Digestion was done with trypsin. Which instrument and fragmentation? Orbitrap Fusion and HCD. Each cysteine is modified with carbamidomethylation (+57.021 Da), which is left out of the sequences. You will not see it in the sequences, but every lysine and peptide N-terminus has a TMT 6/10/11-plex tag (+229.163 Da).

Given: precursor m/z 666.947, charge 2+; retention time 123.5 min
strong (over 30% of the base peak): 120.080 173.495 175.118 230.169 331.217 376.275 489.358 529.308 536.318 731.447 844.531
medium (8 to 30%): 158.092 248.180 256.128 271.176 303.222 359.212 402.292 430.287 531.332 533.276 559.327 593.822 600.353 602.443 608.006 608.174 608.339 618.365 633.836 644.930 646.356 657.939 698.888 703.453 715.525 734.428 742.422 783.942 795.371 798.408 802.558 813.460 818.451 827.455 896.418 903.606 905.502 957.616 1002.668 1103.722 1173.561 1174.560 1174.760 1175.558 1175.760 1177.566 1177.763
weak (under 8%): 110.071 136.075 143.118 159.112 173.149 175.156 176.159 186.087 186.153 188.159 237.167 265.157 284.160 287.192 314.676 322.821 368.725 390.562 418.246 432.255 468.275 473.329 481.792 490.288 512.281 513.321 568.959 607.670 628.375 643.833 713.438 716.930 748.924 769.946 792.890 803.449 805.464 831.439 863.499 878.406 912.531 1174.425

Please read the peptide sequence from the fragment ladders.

With m/z 666.947 and charge 2+, the precursor has a neutral mass of 1331.879 Da.

We read the y series from the C-terminus, starting from water plus a proton (19.018):
y1 376.275: +357.257 = K(+229.16)
y2 489.358: +113.083 = L/I
y3 602.443: +113.085 = L/I
y4 715.525: +113.082 = L/I
y5 802.558: +87.033 = S
y6 903.606: +101.048 = T
y7 1002.668: +99.062 = V
Remainder from the last y ion to MH+: 330.22 = T with the terminal +229.16

b series read N-terminus first; origin at a proton (1.007):
b1 331.217: +330.210 = T with the terminal +229.16
b2 430.287: +99.070 = V
b3 531.332: +101.045 = T
b4 618.365: +87.033 = S
b5 731.447: +113.082 = L/I
b6 844.531: +113.084 = L/I
b7 957.616: +113.085 = L/I
Last b -> MH+ - H2O (whole peptide): 357.26 = K(+229.16)

The peptide that matches is TVTSLIIK, with a calculated mass of 1331.879 Da. The masses do not tell L from I, so that choice is not read from the ladders.

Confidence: high
Peak identities:
230.169: cleaved tag
303.222: a1
331.217: b1
376.275: y1
402.292: a2
430.287: b2
489.358: y2
513.321: b3-H2O
531.332: b3
600.353: b4-H2O
602.443: y3
618.365: b4
657.939: parent-H2O++
703.453: a5
713.438: b5-H2O
715.525: y4
731.447: b5
802.558: y5
844.531: b6
903.606: y6
957.616: b7
1002.668: y7
Probably mixed in: ESLSGQAAGRPLVASVGLNVPASVR, 4+, precursor 666.88. Ions: y1 175.118, y4 432.255, y5 529.308, b3 559.327, y6 628.375, b4 646.356, y7 742.422, b6 831.439